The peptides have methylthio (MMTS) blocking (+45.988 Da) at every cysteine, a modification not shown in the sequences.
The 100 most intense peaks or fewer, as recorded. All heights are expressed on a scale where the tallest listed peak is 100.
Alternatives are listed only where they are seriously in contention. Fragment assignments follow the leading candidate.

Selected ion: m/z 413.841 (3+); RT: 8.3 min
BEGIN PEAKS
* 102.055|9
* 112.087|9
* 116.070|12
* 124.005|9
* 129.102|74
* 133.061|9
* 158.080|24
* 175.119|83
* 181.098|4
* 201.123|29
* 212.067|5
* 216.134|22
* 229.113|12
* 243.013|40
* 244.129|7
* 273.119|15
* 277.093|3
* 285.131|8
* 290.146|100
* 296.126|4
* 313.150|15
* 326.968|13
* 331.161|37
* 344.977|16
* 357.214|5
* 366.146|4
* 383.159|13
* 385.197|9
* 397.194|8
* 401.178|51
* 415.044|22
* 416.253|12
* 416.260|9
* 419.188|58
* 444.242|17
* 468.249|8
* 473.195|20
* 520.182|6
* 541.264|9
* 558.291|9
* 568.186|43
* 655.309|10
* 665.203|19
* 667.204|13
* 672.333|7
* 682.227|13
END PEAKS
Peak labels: 175.119 = y1 +R, 290.146 = y2 +D, 419.188 = y3 +E, 568.186 = y4 +C, 682.227 = y5 +N, 216.134 = b2 +SK, 331.161 = b3 +D, 444.242 = b4 +L, 558.291 = b5 +N, 672.333 = b6 +N, 273.119 = y2-NH3, 401.178 = y3-H2O, 665.203 = y5-NH3, 313.150 = b3-H2O, 541.264 = b5-NH3, 655.309 = b6-NH3, 416.253 = a4, 244.129 = internal KD, 357.214 = internal KDL, 102.055 = imm. E, 112.087 = imm. R-NH3
Possible identities:
  SKDLNNCEDR (confidence 99%)
Modified residues: only the fixed ones
Chemical formula: C46H78N16O20S2
Bond coverage: 8 of 9
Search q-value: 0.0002
Neutral mass: 1238.501 Da
Order taken from the database: S1-K2

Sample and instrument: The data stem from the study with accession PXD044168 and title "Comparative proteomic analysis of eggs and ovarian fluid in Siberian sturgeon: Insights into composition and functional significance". Organism of origin: Acipenser baerii. Proteins were proteolysed with trypsin. Instrument = Orbitrap Exploris 480.